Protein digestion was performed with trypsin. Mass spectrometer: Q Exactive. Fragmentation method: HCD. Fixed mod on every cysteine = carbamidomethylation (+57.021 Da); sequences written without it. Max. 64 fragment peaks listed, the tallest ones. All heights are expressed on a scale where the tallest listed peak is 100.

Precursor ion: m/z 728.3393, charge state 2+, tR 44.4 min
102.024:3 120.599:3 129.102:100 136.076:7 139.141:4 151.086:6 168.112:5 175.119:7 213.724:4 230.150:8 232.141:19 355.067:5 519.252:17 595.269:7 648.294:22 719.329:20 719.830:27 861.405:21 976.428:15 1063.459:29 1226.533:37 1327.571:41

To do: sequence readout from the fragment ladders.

The precursor, m/z 728.3393 with charge state 2+, has neutral mass 1454.664 Da.

In the y series, reading runs from the C-terminus and begins at water plus a proton (19.018):
y1 175.119: +156.101 = R
y2 232.141: +57.022 = G
y? 519.252: +287.111 = possibly T + W
y? 648.294: +129.042 = E
y? 861.405: +213.111 = possibly G + R, or N + V
y? 976.428: +115.023 = D
y? 1063.459: +87.031 = S
y? 1226.533: +163.074 = Y
y? 1327.571: +101.038 = T
Mass difference, last y ion to MH+: 128.10 = K

b series, reading in from the N-terminus, initial value a proton (1.007):
b2 230.150: +229.143 = possibly K + T
b? 595.269: +365.119 = a stretch that the mass alone does not identify

Sequence with mass gaps: KTYSD<213.111>E<287.111>GR.

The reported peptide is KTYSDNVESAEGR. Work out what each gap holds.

- NV: calculated 213.111, observed 213.111
- SAE: calculated 287.112, observed 287.111
Calculated mass 1454.664 Da; observed 1454.664 Da.

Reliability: 0.99
Marked peaks: {"136.08": "immonium Y", "175.12": "y1", "230.15": "b2", "232.14": "y2", "519.25": "y5", "595.27": "b5", "648.29": "y6", "719.33": "parent-H2O^2+", "719.83": "parent-NH3^2+", "861.41": "y8", "976.43": "y9", "1063.46": "y10", "1226.53": "y11", "1327.57": "y12"}